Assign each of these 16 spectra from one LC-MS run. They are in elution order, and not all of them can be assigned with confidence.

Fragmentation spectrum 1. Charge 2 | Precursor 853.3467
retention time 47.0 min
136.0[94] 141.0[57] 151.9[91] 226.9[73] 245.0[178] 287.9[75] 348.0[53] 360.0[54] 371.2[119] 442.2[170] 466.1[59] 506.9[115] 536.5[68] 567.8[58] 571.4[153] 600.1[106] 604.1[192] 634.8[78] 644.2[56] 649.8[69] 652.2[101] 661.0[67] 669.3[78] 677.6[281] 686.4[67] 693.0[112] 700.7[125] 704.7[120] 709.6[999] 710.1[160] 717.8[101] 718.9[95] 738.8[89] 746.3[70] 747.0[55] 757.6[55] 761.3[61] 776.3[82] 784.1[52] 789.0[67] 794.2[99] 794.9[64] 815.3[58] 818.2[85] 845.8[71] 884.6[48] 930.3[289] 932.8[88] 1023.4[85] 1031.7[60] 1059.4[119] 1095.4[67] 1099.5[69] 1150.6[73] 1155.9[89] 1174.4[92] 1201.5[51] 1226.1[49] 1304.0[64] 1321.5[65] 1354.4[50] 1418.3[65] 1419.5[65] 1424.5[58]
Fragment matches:
- b2-18, 141.0
- b3, 287.9
- y3, 371.2
- y4, 442.2
- y5, 571.4
- y6-17, 669.3
- y6, 686.4
- y12-18(2+), 700.7
- y12(2+), 709.6
- b7, 776.3
- y7, 815.3
- y8, 930.3
- y9, 1059.4
- y10, 1174.4
- y11, 1321.5
ID: ASEPM[Oxidation]DEDEDEAPVR
Posterior probability: 99%
Measured neutral mass: 1704.679 Da

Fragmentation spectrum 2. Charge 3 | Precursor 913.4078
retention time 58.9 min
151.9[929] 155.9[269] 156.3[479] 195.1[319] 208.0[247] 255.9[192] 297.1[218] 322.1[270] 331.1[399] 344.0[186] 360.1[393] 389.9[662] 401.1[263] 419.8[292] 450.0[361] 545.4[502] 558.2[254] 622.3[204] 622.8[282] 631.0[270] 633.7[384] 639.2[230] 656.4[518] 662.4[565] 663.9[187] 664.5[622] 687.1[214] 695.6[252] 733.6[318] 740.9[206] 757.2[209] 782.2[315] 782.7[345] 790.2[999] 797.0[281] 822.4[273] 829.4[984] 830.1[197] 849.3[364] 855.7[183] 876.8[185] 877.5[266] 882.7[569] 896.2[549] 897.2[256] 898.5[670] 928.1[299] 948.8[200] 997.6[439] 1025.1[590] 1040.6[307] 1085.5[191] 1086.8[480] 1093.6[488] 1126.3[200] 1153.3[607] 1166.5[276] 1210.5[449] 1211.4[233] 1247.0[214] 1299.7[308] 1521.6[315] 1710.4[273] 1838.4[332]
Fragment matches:
- y4, 360.1
- b6-17, 622.3
- b6, 639.2
- b16(2+), 733.6
- y10, 829.4
- b19(2+), 855.7
- b9, 896.2
- b9 iso1, 897.2
- y23-18(2+) or y23-17(2+), 948.8
- b10, 1025.1
- b12, 1153.3
- b13, 1210.5
- b13 iso1, 1211.4
- b29(2+), 1247.0
ID: [Gln->pyro-Glu]-QAQDRGEGAEGAGGQADAGEAGAAQAAGGAR
Posterior probability: 90%
Measured neutral mass: 2737.202 Da

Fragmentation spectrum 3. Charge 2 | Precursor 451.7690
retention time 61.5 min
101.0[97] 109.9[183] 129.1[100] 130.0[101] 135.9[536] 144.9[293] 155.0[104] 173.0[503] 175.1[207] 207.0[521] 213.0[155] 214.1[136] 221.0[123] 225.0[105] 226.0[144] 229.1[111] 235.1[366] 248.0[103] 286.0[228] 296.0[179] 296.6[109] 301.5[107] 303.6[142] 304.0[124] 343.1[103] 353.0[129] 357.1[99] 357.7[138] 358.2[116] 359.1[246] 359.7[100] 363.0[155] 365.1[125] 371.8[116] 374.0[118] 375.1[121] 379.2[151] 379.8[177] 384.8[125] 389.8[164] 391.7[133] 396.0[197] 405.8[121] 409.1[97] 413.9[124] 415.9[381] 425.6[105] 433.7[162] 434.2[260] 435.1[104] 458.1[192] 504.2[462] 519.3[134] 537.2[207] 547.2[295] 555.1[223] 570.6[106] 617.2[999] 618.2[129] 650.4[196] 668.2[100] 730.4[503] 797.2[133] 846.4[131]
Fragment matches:
- a2, 144.9
- b2-18, 155.0
- b2, 173.0
- y1, 175.1
- b3, 286.0
- y3, 375.1
- y4, 504.2
- y5, 617.2
- y5 iso1, 618.2
- y6, 730.4
ID: TAILETVR
Posterior probability: 80%
Also possible: TAIKDAGVK - 10%
More than one peptide fits the precursor and some of the fragments.
Measured neutral mass: 901.523 Da

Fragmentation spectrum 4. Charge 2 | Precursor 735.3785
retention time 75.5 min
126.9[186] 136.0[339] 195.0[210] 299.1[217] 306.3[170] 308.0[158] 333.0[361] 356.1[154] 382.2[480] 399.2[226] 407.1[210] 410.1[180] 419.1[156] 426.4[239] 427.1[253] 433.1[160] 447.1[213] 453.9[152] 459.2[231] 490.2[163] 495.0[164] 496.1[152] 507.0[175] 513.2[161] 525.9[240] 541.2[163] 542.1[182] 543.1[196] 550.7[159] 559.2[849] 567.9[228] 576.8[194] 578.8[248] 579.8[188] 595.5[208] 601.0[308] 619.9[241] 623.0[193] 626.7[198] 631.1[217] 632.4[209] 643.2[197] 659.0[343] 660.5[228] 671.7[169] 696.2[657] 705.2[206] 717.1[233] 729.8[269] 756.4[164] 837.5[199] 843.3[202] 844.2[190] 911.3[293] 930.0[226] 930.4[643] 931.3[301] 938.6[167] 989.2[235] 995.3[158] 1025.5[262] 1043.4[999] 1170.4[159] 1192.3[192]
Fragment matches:
- y3, 333.0
- a5, 399.2
- b5-17, 410.1
- b5, 427.1
- y5-18, 541.2
- y5-17, 542.1
- y5, 559.2
- y10(2+), 578.8
- y6, 696.2
- b8-18, 756.4
- y7, 843.3
- b9, 911.3
- y8, 930.4
- y8 iso1, 931.3
- y9, 1043.4
ID: AGANLISFHPEASR
Posterior probability: 70%
Also possible: AGANIISFHPEASR - 30%
I/L variants: identical fragment masses.
Measured neutral mass: 1468.742 Da

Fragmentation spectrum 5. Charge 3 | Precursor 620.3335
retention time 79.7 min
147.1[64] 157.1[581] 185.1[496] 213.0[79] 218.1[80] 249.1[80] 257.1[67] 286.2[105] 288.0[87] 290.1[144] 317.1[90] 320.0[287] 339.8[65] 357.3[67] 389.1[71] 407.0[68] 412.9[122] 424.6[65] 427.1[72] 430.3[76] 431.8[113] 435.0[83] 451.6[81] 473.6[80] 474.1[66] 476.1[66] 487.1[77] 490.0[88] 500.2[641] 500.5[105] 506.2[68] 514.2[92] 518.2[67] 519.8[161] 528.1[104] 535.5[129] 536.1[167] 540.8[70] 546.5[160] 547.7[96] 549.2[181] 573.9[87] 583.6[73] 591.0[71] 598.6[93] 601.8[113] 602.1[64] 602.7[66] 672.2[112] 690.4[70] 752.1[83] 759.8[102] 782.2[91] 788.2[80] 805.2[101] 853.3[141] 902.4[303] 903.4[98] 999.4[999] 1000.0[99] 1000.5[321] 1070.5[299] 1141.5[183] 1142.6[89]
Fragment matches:
- y1, 147.1
- a2, 157.1
- b2, 185.1
- y2, 218.1
- y3, 317.1
- y8(2+), 451.6
- y9(2+), 500.2
- b11(2+), 528.1
- y10(2+), 536.1
- y6, 690.4
- y14(2+), 759.8
- y7, 805.2
- y8, 902.4
- y8 iso1, 903.4
- y9, 999.4
- y10, 1070.5
- y11, 1141.5
- y11 iso1, 1142.6
ID: ALVGETFAAPPDVHHVAK
Posterior probability: 99%
Measured neutral mass: 1857.979 Da

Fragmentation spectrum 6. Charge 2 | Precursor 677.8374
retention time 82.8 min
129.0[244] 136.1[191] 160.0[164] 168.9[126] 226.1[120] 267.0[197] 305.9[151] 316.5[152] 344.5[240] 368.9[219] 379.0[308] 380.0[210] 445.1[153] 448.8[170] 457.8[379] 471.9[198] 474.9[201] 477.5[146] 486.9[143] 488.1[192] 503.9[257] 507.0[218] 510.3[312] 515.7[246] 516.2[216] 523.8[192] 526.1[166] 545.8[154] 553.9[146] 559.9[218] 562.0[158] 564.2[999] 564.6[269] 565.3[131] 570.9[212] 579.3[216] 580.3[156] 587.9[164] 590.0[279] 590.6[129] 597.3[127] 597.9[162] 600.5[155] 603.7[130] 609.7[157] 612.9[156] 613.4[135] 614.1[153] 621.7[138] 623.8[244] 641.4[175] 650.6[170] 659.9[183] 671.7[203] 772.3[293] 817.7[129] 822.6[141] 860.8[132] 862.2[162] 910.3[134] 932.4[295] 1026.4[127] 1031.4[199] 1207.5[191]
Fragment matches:
- y10-18(2+), 457.8
- b8, 822.6
- y10, 932.4
- y12, 1207.5
ID: M[Oxidation]FQGASALSLDAK
Posterior probability: 90%
Measured neutral mass: 1353.660 Da

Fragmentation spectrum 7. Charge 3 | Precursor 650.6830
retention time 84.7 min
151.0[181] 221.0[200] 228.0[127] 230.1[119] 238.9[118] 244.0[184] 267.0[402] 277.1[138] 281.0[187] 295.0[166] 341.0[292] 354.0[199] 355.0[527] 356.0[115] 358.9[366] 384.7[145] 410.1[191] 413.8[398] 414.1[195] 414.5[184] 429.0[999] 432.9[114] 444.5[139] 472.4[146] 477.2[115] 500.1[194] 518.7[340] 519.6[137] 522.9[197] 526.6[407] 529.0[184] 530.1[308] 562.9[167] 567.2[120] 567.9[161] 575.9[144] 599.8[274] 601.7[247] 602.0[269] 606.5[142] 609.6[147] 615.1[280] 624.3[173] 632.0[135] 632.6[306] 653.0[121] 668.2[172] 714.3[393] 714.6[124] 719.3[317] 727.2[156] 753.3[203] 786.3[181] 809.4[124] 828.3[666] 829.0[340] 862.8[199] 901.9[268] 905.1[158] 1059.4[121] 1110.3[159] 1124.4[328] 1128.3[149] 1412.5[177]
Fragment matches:
- y2, 244.0
- a2, 267.0
- b2, 295.0
- y3-18, 354.0
- b3, 410.1
- y8(2+), 413.8
- y4, 429.0
- y5, 500.1
- b9(2+), 562.9
- y11(2+), 599.8
- b5, 624.3
- y13(2+), 714.3
- y7, 727.2
- y15(2+), 828.3
- y16(2+), 901.9
- b9, 1124.4
ID: FFDITKEQDVKVAGQPK
Posterior probability: 99%
Measured neutral mass: 1949.027 Da

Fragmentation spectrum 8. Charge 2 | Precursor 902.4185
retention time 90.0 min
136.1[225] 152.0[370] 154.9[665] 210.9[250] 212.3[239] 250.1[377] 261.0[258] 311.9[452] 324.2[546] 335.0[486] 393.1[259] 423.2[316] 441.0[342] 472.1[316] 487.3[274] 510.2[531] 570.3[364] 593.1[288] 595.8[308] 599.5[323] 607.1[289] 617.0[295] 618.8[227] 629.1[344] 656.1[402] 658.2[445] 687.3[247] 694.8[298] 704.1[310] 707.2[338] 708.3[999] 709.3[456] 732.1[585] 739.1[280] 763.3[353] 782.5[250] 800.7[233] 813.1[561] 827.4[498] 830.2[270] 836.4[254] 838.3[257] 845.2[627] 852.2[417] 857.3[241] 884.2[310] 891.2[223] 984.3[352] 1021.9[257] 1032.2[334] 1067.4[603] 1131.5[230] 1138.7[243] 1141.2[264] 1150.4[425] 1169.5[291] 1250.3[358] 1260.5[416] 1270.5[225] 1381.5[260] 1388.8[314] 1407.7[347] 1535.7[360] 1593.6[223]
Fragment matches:
- Imm-Y, 136.1
- y3, 423.2
- y4, 510.2
- b7-17, 656.1
- y11(2+), 694.8
- y6, 708.3
- y6 iso1, 709.3
- y14-18(2+), 836.4
- y8, 984.3
- y9, 1131.5
- y10, 1260.5
- b13, 1381.5
- y11, 1388.8
- y12, 1535.7
ID: GGPGM[Oxidation]QEM[Oxidation]LYPTSYIK
Posterior probability: 99%
Measured neutral mass: 1802.822 Da

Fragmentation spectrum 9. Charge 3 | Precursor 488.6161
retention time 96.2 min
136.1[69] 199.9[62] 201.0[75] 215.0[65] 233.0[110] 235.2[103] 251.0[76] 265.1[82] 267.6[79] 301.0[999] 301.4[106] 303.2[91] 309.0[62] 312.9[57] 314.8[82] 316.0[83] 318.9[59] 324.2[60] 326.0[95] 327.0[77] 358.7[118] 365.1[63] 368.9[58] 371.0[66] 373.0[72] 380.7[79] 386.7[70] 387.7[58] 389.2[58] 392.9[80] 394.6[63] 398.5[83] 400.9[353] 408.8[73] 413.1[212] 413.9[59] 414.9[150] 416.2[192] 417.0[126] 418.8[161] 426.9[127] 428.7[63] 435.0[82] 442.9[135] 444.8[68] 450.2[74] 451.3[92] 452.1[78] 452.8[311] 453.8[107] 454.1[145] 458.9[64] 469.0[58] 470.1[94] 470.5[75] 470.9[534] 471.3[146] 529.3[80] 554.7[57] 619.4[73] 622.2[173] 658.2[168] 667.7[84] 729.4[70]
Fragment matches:
- y2, 303.2
- y3, 416.2
- y4, 529.3
- b6, 622.2
- y5, 658.2
- y6, 729.4
ID: NLHDAAIAEILKR
Posterior probability: 90%
Measured neutral mass: 1462.826 Da

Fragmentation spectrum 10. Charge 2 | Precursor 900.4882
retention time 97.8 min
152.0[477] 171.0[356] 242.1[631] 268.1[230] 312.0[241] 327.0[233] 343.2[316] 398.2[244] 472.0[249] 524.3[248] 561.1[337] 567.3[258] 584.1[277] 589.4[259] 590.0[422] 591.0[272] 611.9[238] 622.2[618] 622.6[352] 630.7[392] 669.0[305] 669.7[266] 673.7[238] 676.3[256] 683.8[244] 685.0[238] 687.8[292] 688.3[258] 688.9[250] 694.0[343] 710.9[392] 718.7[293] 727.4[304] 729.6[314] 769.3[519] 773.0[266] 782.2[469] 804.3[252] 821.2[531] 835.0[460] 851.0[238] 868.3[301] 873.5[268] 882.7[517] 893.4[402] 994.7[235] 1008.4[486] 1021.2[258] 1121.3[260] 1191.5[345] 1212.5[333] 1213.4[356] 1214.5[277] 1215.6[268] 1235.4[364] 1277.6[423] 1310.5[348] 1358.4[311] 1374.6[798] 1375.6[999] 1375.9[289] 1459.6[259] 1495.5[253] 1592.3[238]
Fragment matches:
- b2, 171.0
- b3, 242.1
- a5, 398.2
- y10(2+), 561.1
- y13(2+), 687.8
- y8, 893.4
- y9, 1008.4
- y10, 1121.3
- b13, 1212.5
- y12, 1277.6
- y13, 1374.6
ID: AVALAPGVIDTGM[Oxidation]QATIR
Posterior probability: 90%
Measured neutral mass: 1798.962 Da

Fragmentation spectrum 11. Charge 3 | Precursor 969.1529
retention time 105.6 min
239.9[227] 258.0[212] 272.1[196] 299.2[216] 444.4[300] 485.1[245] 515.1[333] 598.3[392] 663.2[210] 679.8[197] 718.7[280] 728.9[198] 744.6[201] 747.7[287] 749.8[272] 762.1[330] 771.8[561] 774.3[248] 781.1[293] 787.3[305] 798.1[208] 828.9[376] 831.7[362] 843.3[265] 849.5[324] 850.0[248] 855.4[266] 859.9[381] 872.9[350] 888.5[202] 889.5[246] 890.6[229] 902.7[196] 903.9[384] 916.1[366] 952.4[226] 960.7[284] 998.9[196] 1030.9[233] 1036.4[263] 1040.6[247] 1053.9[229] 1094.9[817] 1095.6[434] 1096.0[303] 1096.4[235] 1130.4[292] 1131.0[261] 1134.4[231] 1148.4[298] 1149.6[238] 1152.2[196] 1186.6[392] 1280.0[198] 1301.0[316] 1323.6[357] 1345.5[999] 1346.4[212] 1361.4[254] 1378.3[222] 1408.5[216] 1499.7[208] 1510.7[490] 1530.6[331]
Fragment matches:
- y3-18, 299.2
- y5, 485.1
- y6, 598.3
- b14(2+), 781.1
- y16(2+), 828.9
- y25(3+), 888.5
- b16(2+), 903.9
- y18(2+), 952.4
- y20(2+), 1030.9
- y21(2+), 1094.9
- y22(2+), 1130.4
- b25(2+), 1323.6
- y13, 1345.5
- y13 iso1, 1346.4
- y15, 1499.7
ID: IEQM[Oxidation]QAEGVTFRPGVM[Oxidation]VTDGELPAGIK
Posterior probability: 90%
Measured neutral mass: 2904.437 Da

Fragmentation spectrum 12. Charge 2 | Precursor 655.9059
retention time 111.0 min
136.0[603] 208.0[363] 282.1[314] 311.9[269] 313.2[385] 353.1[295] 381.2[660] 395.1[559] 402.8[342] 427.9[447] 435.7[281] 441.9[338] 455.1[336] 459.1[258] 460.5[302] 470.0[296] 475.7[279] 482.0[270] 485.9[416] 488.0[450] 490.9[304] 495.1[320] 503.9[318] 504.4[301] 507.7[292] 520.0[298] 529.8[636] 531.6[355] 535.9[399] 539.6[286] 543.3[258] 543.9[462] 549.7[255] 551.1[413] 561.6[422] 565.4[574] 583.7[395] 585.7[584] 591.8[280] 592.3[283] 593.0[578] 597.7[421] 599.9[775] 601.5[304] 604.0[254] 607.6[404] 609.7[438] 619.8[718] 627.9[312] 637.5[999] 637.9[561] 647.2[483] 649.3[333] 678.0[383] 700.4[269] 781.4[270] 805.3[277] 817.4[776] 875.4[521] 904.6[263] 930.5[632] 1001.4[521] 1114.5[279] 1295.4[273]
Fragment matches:
- a3, 282.1
- a4, 353.1
- b4, 381.2
- y4, 459.1
- b6, 551.1
- y6, 647.2
- y8, 817.4
- y9, 930.5
- y10, 1001.4
- y11, 1114.5
ID: VPLALGLTSLQAK
Posterior probability: 99%
Measured neutral mass: 1309.797 Da

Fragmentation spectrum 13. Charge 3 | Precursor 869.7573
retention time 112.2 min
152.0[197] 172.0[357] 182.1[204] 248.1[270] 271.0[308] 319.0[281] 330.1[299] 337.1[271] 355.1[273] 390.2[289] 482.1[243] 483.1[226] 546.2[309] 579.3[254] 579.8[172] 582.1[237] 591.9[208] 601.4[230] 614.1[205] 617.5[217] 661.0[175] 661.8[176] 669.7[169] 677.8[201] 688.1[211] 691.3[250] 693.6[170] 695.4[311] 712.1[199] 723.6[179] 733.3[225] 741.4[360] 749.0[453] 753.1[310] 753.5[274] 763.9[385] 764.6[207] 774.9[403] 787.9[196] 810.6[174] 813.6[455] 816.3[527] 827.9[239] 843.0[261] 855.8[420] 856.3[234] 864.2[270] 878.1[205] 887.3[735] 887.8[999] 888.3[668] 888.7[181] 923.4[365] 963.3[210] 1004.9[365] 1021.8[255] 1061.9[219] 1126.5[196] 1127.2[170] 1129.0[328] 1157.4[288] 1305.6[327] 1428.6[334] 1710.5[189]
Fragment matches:
- a2, 172.0
- b2-18, 182.1
- y2, 248.1
- b3, 271.0
- y3, 319.0
- b4-17, 355.1
- y4, 390.2
- y9(2+), 482.1
- y11(2+), 579.3
- b6-18, 582.1
- y16(3+), 591.9
- y7, 753.1
- b8-18, 816.3
- y16(2+), 887.8
- y17(2+), 923.4
- y9, 963.3
- y18(2+), 1004.9
- y19(2+), 1061.9
- y11, 1157.4
ID: QAATLDYAPPFQM[Oxidation]GHPLSFEAATK
Posterior probability: 90%
Measured neutral mass: 2606.250 Da

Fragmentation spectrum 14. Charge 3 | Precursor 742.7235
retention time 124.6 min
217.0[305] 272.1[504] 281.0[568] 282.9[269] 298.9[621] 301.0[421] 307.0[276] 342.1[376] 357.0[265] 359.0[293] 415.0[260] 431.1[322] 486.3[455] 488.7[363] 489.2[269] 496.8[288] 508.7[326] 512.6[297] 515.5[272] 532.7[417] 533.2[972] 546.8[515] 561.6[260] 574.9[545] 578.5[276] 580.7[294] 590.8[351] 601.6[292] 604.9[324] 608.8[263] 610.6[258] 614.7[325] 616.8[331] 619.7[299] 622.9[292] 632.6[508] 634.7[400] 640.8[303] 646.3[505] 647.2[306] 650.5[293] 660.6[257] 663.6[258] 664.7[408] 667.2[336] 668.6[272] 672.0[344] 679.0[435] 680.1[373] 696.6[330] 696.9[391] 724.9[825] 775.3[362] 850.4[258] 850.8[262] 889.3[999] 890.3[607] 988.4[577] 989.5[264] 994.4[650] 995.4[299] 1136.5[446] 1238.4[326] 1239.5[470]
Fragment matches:
- y2, 272.1
- b10-17(2+) or b10-18(2+), 489.2
- y4, 533.2
- b11(2+), 546.8
- y10(2+), 616.8
- b12(2+), 619.7
- y5, 646.3
- y6 or y13(2+), 775.3
- y15-18(2+), 850.4
- y7, 889.3
- y7 iso1, 890.3
- y8, 988.4
- y8 iso1, 989.5
- b10, 994.4
- b10 iso1, 995.4
ID: VPALKPADDSPFVNEIFNPR
Posterior probability: 90%
Measured neutral mass: 2225.149 Da

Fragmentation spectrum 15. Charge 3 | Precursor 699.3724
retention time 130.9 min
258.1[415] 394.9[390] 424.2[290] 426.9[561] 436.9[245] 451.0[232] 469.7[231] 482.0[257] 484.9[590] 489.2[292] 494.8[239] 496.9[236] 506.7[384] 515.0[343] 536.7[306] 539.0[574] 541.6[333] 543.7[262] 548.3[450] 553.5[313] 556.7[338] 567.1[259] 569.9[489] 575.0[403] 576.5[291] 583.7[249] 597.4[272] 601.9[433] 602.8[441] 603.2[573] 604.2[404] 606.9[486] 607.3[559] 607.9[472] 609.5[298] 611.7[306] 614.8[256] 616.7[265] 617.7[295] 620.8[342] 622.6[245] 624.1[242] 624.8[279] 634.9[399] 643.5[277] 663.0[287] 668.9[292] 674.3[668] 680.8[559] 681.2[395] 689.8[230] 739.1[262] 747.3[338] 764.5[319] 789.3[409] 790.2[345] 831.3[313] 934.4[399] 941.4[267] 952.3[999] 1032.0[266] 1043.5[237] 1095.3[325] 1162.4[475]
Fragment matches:
- y5, 603.2
- y6, 674.3
- b14(2+), 747.3
- b7, 764.5
- y7, 789.3
- b9 or y17(2+), 934.4
- y8, 952.3
- y10, 1162.4
ID: LDIATLHGIPLYDADLEAR
Posterior probability: 90%
Measured neutral mass: 2095.095 Da

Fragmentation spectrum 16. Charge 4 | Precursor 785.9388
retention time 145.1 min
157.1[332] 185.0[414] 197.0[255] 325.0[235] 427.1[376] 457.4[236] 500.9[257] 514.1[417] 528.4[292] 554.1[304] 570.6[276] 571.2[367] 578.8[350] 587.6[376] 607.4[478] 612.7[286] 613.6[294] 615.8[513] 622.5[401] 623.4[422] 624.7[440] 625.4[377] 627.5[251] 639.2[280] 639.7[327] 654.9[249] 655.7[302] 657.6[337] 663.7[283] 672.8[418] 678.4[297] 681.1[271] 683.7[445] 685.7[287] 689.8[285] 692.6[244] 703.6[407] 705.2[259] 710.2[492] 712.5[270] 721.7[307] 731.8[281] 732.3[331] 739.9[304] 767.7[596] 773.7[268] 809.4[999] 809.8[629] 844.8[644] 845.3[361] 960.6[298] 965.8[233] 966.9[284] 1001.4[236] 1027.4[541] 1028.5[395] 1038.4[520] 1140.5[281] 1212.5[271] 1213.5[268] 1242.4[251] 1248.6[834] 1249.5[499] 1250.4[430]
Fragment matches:
- a2 or y1-18, 157.1
- b2, 185.0
- b4-18, 325.0
- b11(2+), 570.6
- y5, 623.4
- b7-18, 639.2
- y15(2+), 809.4
- y16(2+), 844.8
- y18(2+), 965.8
- y19(2+), 1001.4
- b10, 1027.4
- b10 iso1, 1028.5
- b11, 1140.5
- y23(2+), 1242.4
- y11, 1248.6
- y11 iso1, 1249.5
ID: ALSAKDAQELLAIQAAAVQPVAEKTLAYTR
Posterior probability: 90%
Measured neutral mass: 3139.726 Da

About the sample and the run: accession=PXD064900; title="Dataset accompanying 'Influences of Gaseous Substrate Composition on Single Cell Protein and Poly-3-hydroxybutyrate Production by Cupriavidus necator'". Species sampled: Cupriavidus necator H16. Conditions of this sample: strain: H16 (ATCC 17699); material: cell pellet; medium: defined minimal medium DSM 55 modified. Proteins were subjected to digestion with trypsin. Mass spectrometer used: Orbitrap Fusion Lumos. Expect fragment mass errors of up to 0.5 m/z.